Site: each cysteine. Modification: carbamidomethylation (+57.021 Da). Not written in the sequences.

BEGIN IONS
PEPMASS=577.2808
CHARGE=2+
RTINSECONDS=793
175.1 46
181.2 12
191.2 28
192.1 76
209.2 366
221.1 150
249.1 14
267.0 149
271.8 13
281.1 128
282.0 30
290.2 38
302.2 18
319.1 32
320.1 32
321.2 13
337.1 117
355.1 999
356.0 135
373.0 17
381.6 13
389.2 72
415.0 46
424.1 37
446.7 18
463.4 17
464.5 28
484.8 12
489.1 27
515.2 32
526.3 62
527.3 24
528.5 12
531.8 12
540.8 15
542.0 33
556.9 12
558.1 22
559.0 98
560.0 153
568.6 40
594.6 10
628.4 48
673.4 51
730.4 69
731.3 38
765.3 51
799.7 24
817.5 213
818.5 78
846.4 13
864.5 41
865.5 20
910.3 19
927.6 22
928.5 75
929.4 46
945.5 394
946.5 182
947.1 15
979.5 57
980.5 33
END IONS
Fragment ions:
- 175.1: y1
- 290.2: y2
- 389.2: y3
- 526.3: y4
- 673.4: y5
- 730.4: y6
- 817.5: y7
- 945.5: y8
- 209.2: b2
- 337.1: b3
- 424.1: b4
- 628.4: b6
- 765.3: b7
- 864.5: b8
- 979.5: b9
- 927.6: y8-H2O
- 928.5: y8-NH3
- 191.2: b2-H2O
- 319.1: b3-H2O
- 527.3: y4 isotope
- 731.3: y6 isotope
- 818.5: y7 isotope
- 865.5: b8 isotope
- 929.4: y8-NH3 isotope
- 946.5: y8 isotope
- 980.5: b9 isotope
Top hit: AHQSGFHVDR [0.99]
Precursor mass error: +4.0 ppm
Share of listed intensity explained: 48%
Bonds covered: 8 of 9
Species: Homo sapiens
Precursor neutral mass: 1152.547 Da
Cleavage: one end was not made by the enzyme

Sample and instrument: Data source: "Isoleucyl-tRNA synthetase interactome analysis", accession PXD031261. The sample derives from Homo sapiens. The study maps the interactome of isoleucyl-tRNA synthetase (IARS1/IleRS) to see how it associates with the multi-synthetase complex and other proteins. Flag-tagged wild-type IleRS, a C-terminal-deleted IleRS and the UNE-I domain alone were expressed in HEK293T cells and affinity-purified for mass spectrometry. Recorded for this sample: strain: HEK293T; material: cells; extract: anti-Flag affinity purification eluate, in-gel tryptic digest. Protease used: trypsin. Setup: Orbitrap Fusion Lumos, CID. The fragment scans are low resolution (about ±0.5 m/z).